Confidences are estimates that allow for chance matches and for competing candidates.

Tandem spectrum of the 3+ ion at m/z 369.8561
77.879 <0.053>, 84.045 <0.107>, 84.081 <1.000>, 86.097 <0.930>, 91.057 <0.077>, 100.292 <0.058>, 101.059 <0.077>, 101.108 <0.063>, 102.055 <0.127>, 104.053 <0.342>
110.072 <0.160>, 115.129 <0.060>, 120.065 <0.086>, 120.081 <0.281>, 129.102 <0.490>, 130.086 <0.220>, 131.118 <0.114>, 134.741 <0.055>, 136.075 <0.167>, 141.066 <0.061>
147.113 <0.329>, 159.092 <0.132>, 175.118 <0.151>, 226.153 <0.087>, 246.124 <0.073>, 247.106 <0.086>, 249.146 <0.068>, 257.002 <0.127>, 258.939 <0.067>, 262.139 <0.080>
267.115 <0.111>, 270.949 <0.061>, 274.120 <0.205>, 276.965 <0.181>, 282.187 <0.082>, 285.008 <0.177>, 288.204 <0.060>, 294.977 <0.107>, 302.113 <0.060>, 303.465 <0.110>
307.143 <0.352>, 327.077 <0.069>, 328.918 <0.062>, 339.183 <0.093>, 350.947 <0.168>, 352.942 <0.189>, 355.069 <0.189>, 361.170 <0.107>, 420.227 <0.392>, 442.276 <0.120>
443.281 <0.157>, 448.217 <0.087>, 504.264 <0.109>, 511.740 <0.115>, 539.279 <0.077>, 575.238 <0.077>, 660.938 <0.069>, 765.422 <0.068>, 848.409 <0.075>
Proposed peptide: MKEEGLLC(+57.02)K
Match confidence: secure, 99%
Competing matches: n/a
Modified residues: carbamidomethylation on C8; Chemical formula: C46H82N12O15S2; Monoisotopic mass: 1106.5464 Da; Precursor error: +0.1 ppm; Backbone bonds with an ion: 4 of 8; From protein: Ornithine aminotransferase (rocD, A0ABM5M3F8); Precursor neutral mass: 1106.546 Da
Ions assigned:
ion	m/z
imm. E-H2O	84.045
imm. K-NH3	84.081
imm. L/I	86.097
imm. K	101.108
imm. E	102.055
imm. M	104.053
y1-H2O	129.102
y1-NH3	130.086
y1	147.113
y2	307.143
y3	420.227
y7	848.409

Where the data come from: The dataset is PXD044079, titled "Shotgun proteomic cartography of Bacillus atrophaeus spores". The sample material stems from Bacillus atrophaeus ATCC 9372. Enzymatic digestion was performed using trypsin. These spectra were measured on Q Exactive HF.